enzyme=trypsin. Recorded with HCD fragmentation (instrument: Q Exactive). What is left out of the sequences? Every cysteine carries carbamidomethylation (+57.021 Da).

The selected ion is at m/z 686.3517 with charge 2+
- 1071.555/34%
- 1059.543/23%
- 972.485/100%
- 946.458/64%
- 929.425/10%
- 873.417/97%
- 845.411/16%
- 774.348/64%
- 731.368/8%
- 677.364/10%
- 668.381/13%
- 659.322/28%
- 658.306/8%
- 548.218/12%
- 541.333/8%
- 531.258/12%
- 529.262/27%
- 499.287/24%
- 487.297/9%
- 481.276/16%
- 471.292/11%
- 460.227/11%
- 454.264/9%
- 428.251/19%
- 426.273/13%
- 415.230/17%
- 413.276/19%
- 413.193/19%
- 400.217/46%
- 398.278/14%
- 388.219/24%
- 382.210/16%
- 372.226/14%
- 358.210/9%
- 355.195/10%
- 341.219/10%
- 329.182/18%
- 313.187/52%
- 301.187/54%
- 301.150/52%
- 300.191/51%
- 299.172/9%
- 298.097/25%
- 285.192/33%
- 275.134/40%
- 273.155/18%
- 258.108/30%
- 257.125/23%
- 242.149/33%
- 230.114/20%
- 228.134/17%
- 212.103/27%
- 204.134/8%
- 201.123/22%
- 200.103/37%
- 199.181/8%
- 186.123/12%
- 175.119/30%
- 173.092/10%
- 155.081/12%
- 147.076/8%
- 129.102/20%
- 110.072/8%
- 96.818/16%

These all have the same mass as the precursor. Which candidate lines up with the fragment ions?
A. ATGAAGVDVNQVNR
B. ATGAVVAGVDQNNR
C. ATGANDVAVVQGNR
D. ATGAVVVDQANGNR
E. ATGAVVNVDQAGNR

Which one? D, ATGAVVVDQANGNR.

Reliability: near certain, 99%
What each peak is: 155.081 b2-H2O+ | 173.092 b2+ | 175.119 y1+ | 212.103 b3-H2O+ | 228.134 internal GAV | 230.114 b3+ | 273.155 a4+ | 301.150 b4+ | 329.182 internal TGAV | 372.226 a5+ | 382.210 b5-H2O+ | 400.217 b5+ | 460.227 y4+ | 471.292 a6+ | 481.276 b6-H2O+ | 499.287 b6+ | 531.258 y5+ | 659.322 y6+ | 774.348 y7+ | 873.417 y8+ | 972.485 y9+ | 1071.555 y10+